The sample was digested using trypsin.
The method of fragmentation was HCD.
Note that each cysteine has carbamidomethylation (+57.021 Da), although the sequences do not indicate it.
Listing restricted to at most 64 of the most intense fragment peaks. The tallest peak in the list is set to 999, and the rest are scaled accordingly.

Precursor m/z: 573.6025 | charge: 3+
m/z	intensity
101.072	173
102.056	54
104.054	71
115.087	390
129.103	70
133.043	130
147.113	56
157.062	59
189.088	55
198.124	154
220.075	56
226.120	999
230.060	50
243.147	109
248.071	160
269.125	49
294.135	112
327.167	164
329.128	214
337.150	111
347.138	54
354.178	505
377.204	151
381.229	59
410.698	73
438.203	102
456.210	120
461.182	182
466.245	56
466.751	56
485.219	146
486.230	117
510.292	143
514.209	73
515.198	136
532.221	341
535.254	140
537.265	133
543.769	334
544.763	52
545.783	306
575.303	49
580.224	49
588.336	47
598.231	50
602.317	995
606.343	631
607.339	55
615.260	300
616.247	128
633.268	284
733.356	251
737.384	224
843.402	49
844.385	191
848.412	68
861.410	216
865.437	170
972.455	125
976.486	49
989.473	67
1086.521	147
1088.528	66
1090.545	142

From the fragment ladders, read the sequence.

For precursor m/z 573.6025 and charge 3+: neutral mass 1717.786 Da.

In the y series, reading runs from the C-terminus and begins at water plus a proton (19.018):
y1 147.113: +128.095 = K
y3 377.204: +230.091 = a gap that fits E + T, or M + V (order open)
y5 602.317: +225.113 = a gap that fits P + Q (order open)
y6 733.356: +131.039 = M
y7 861.410: +128.054 = Q
y8 989.473: +128.063 = Q
y9 1086.521: +97.048 = P
Gap between the last y ion and the whole peptide (MH+): 632.27 = a stretch that the mass alone does not identify

b series (read from the N-terminus; start 1.007, a proton):
b2 248.071: +247.064 = a gap that fits C(+57.02) + S (order open)
b3 347.138: +99.067 = V
b4 461.182: +114.044 = N
b5 532.221: +71.039 = A
b6 633.268: +101.047 = T

From these steps alone: <gap 247.064>VNATPQQM<gap 225.113><gap 230.091>K.

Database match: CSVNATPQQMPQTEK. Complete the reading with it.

- C(cam)S: calculated 247.063, observed 247.064
- PQ: calculated 225.111, observed 225.113
- TE: calculated 230.090, observed 230.091
Whole peptide: calculated 1717.776 Da, measured 1717.786.

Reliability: 99%
What each peak is:
  226.120 int PQ
  602.317 y5
  354.178 int PQQ
  532.221 b5
  543.769 y9 2+
  615.260 b6-H2O
  633.268 b6
  733.356 y6
  861.410 y7
  329.128 b3-H2O
  844.385 y7-NH3
  461.182 b4
  101.072 Q immonium
  327.167 int TPQ
  248.071 b2
  198.124 int PQ-CO
  377.204 y3
  1086.521 y9
  485.219 int PQQM
  535.254 y9-NH3 2+
  515.198 b5-NH3
  133.043 a1
  972.455 y8-NH3
  456.210 int PQTE
  514.209 b5-H2O
  104.054 M immonium
  129.103 y1-H2O
  989.473 y8
  147.113 y1
  220.075 a2
  347.138 b3
  102.056 E immonium
  230.060 b2-H2O
  843.402 y7-H2O